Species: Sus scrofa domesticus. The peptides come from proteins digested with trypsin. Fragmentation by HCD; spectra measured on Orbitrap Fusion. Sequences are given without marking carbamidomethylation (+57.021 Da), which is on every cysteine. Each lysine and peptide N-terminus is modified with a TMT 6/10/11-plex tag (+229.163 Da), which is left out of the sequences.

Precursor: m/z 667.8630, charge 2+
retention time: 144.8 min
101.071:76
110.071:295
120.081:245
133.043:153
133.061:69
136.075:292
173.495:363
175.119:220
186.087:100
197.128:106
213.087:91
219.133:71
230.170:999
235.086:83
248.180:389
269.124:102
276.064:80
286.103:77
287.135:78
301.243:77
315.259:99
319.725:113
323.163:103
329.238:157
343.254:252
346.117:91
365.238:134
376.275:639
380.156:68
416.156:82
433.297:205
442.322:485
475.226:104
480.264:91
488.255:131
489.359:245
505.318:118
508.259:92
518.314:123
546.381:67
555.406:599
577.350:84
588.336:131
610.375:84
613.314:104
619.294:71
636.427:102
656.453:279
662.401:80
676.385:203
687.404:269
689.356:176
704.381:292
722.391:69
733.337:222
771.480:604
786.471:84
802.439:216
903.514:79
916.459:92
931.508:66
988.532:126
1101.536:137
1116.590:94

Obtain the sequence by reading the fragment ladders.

The precursor is at m/z 667.8630, its charge is 2+, and its neutral mass is 1333.711 Da.

The b ladder begins at 1.007 (a proton) and is read from the N-terminus:
b1 343.254: +342.247 = L/I with the terminal +229.16
b2 442.322: +99.068 = V
b3 555.406: +113.084 = L/I
b4 656.453: +101.047 = T
b5 771.480: +115.027 = D
b6 931.508: +160.028 = C(+57.02)
b7 988.532: +57.024 = G
b8 1116.590: +128.058 = Q
From the last b ion to the whole peptide (MH+, less water): 200.12 = a gap consistent with L/I + S, or T + V

Sequence with mass gaps: LVLTDCGQ[200.12 Da]. Any L could be I.

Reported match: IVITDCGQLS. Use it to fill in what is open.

Gap 200.12 -> LS (200.116)
Its calculated mass is 1333.711 Da, and the precursor gives 1333.711.

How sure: confident
Fragment matches:
mz,ion
101.071,immonium Q
133.043,immonium C(cam)
219.133,y2
230.170,cleaved tag
315.259,a1
343.254,b1
346.117,int. CGQ
442.322,b2
555.406,b3
656.453,b4
771.480,b5
903.514,a6
931.508,b6
988.532,b7
1116.590,b8